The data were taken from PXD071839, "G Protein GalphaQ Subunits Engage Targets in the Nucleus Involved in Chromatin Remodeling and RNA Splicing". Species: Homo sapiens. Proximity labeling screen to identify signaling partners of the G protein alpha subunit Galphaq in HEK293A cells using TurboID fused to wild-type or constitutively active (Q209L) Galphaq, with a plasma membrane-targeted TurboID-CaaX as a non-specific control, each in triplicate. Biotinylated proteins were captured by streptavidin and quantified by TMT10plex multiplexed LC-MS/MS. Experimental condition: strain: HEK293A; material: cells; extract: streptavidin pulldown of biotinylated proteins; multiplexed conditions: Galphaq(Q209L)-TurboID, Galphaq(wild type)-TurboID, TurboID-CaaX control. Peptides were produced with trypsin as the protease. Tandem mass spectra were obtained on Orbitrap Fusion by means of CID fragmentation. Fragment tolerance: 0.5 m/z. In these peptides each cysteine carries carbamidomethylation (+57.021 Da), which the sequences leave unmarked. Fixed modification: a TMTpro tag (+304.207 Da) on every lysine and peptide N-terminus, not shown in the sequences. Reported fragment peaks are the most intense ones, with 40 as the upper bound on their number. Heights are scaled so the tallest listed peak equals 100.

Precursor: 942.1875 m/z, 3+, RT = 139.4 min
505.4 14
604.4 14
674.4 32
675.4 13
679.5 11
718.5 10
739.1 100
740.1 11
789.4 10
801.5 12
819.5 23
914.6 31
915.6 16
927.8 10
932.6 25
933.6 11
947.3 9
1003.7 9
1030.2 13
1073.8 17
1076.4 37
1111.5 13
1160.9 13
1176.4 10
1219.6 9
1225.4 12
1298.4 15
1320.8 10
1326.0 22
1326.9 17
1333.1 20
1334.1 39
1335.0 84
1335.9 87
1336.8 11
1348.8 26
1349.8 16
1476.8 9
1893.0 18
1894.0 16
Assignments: 505.4: b2; 604.4: b3; 674.4: y6; 675.4: y6 iso1; 718.5: b4; 739.1: y11^2+; 789.4: y7; 801.5: b5-H2O; 819.5: b5; 914.6: b6-H2O; 915.6: b6-H2O iso1; 932.6: b6; 933.6: b6 iso1; 947.3: y15^2+; 1003.7: y16^2+; 1076.4: b15^2+; 1111.5: y18^2+ or b16^2+; 1160.9: y19^2+; 1176.4: b17^2+; 1225.4: y20^2+; 1320.8: y9; 1326.0: b20^2+; 1348.8: b10; 1349.8: b10 iso1; 1476.8: y11; 1893.0: y15; 1894.0: y15 iso1
Candidates:
* AEVNTIPGFDGVVKDAEEAVR 0.99
Mass error: +5.1 ppm; Explained intensity: 61%; Bonds covered: 12 of 20; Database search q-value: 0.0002; Organism: Homo sapiens; Order not fixed by the main ion series: P7-D10, G11-V12, V13-K14, A16-E17, E18-V20